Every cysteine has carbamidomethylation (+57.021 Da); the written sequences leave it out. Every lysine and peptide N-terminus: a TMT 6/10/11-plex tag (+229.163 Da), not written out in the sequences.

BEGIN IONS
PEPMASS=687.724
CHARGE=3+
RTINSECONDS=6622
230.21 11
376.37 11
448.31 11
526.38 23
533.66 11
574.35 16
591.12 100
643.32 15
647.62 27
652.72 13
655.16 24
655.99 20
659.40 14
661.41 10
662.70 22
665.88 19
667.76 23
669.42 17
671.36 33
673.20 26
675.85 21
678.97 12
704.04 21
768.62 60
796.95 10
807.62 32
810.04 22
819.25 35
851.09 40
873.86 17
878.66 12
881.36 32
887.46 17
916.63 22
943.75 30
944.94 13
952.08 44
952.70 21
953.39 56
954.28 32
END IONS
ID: MSPYKDILETHLR
Estimated confidence: almost certain, 99%
Modifications: only the fixed ones | Elemental formula: C87[13C]8H155N21[15N]2O25S | From protein: DNA-dependent protein kinase catalytic subunit (PRKDC, P78527) | Stretches of unproven order: P3-D6
Peaks accounted for:
| m/z | ion |
|---|---|
| 448.31 | b2 |
| 526.38 | y4 |
| 591.12 | b6^2 |
| 647.62 | b7^2 |
| 655.16 | y5 |
| 704.04 | b8^2 |
| 768.62 | b9^2 |
| 807.62 | y11^2 |
| 810.04 | b10-H2O^2 |
| 819.25 | b10^2 |
| 851.09 | y12^2 |
| 878.66 | b11-H2O^2 |
| 881.36 | y7 |
| 887.46 | b11^2 |
| 943.75 | b12^2 |

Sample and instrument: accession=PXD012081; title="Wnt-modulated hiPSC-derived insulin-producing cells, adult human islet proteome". Species: Homo sapiens. Enzymatic digestion was performed using trypsin. Recorded with CID fragmentation (instrument: Orbitrap Fusion). The fragment scans are low resolution (about ±0.5 m/z).